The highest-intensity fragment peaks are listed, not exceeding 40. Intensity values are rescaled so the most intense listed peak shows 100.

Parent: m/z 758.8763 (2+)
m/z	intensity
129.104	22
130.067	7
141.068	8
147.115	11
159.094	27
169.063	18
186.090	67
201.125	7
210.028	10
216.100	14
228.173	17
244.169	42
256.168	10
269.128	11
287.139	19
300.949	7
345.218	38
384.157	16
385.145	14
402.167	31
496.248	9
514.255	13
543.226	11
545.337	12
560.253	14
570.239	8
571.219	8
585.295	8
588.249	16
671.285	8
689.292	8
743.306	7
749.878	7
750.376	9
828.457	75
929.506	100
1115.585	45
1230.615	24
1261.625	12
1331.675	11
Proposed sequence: ANTDWTAPDTVTPK (prob. 0.99)
Modified residues: none | Calculated monoisotopic mass: 1515.7205 Da | Mass error: +11.5 ppm | Source protein: Penicillin-binding protein (KII88_04440, A0AB35FZD1) | Observed mass: 1515.738 Da | Stretches of unproven order: A1-N2, A7-D9, T10-V11
Peak identities: y1-H2O = 129.104, y1 = 147.115, W immonium = 159.094, b2-NH3 = 169.063, b2 = 186.090, int(TV) = 201.125, int(NT) = 216.100, y2 = 244.169, b3-H2O = 269.128, b3 = 287.139, y3 = 345.218, b4-H2O = 384.157, b4 = 402.167, int(PDTVT) = 514.255, y5 = 545.337, a5 = 560.253, b5-H2O = 570.239, b5-NH3 = 571.219, b5 = 588.249, b6-H2O = 671.285, b6 = 689.292, b7-NH3 = 743.306, p-H2O++ = 749.878, p-H2O++ iso1 = 750.376, y8 = 828.457, y9 = 929.506, y10 = 1115.585, y11 = 1230.615, y12 = 1331.675

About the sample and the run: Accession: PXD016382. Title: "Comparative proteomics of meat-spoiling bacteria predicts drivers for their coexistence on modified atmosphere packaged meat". Sample details: material: bacterial cells; medium: meat simulation medium; time: exponential growth phase. The digest was prepared with trypsin. For these measurements the instrument was Q Exactive HF-X and fragmentation was done by HCD.